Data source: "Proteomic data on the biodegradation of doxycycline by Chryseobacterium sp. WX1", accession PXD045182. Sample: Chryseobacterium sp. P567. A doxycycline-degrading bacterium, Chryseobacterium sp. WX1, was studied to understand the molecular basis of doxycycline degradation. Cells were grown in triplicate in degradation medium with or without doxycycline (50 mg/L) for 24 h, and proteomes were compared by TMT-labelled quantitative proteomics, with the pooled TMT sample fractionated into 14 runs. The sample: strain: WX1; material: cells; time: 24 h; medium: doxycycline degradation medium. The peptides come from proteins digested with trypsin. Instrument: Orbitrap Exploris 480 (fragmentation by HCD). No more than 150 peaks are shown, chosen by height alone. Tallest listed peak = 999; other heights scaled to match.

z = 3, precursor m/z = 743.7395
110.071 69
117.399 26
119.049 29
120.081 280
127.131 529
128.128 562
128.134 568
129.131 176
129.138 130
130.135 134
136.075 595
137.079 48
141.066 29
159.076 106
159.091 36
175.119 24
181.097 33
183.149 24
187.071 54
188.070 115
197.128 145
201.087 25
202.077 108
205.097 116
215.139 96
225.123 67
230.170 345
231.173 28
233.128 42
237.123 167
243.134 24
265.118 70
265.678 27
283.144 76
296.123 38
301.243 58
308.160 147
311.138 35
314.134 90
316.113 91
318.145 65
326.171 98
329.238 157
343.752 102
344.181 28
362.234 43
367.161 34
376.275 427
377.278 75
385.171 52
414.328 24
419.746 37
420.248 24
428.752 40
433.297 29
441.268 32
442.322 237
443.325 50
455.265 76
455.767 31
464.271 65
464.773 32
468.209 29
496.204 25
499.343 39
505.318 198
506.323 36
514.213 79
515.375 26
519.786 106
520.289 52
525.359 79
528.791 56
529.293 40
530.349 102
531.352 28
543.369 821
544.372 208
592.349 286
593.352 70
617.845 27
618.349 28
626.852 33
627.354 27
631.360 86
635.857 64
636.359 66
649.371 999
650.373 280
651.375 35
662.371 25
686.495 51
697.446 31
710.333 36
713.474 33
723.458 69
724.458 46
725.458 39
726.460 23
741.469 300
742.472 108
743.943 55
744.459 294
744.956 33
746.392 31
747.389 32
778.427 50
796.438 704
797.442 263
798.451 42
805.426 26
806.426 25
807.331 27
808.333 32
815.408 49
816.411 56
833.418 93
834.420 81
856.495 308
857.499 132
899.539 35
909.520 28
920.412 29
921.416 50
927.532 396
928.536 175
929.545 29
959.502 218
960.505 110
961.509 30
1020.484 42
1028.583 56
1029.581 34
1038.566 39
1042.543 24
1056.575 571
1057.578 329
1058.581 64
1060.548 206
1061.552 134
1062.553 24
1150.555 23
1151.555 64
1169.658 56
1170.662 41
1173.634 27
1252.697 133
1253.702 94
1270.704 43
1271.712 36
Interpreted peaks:
mz,ion
376.275,y1
505.318,y2
592.349,y3
649.371,y4
796.438,y5
959.502,y6
1060.548,y7
1173.634,y8
329.238,b1
442.322,b2
543.369,b3
741.469,b5
856.495,b6
927.532,b7
1056.575,b8
1169.658,b9
1270.704,b10
631.360,y4-H2O
778.427,y5-H2O
1042.543,y7-H2O
525.359,b3-H2O
723.458,b5-H2O
909.520,b7-H2O
1038.566,b8-H2O
1252.697,b10-H2O
301.243,a1
414.328,a2
515.375,a3
713.474,a5
899.539,a7
1028.583,a8
159.076,int N(deam)A-CO
187.071,int N(deam)A
197.128,int IT-H2O
201.087,int AE
205.097,int FG
215.139,int IT
225.123,int EI-H2O
237.123,int TY-CO
243.134,int EI
265.118,int TY
283.144,int YF-CO
296.123,int PTN(deam)-H2O
311.138,int YF
314.134,int PTN(deam)
316.113,int N(deam)AE
326.171,int EIT-H2O
344.181,int EIT
385.171,int PTN(deam)A
514.213,int PTN(deam)AE
120.081,imm. F
136.075,imm. Y
230.170,whole tag
127.131,reporter ion
128.128,reporter ion
128.134,reporter ion
129.131,reporter ion
129.138,reporter ion
130.135,reporter ion
137.079,imm. Y isotope
231.173,whole tag isotope
377.278,y1 isotope
443.325,b2 isotope
506.323,y2 isotope
544.372,b3 isotope
593.352,y3 isotope
650.373,y4 isotope
651.375,y4 2nd isotope
724.458,b5-H2O isotope
725.458,b5-H2O 2nd isotope
726.460,b5-H2O 3rd isotope
742.472,b5 isotope
797.442,y5 isotope
798.451,y5 2nd isotope
857.499,b6 isotope
928.536,b7 isotope
929.545,b7 2nd isotope
960.505,y6 isotope
961.509,y6 2nd isotope
1029.581,a8 isotope
1057.578,b8 isotope
1058.581,b8 2nd isotope
1061.552,y7 isotope
1062.553,y7 2nd isotope
1170.662,b9 isotope
1253.702,b10-H2O isotope
1271.712,b10 isotope
Match: (tmt)-VITPTN(deam)AEITYFGSEK(tmt)
Estimated probability: 0.99
Also possible: none close
Error: -0.7 ppm
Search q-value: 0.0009
From protein: Cytochrome c oxidase accessory protein CcoG (ccoG, A0A411DLJ7)
Protein positions: 409-424
Observed mass: 2228.197 Da
Order taken from the database: P4-T5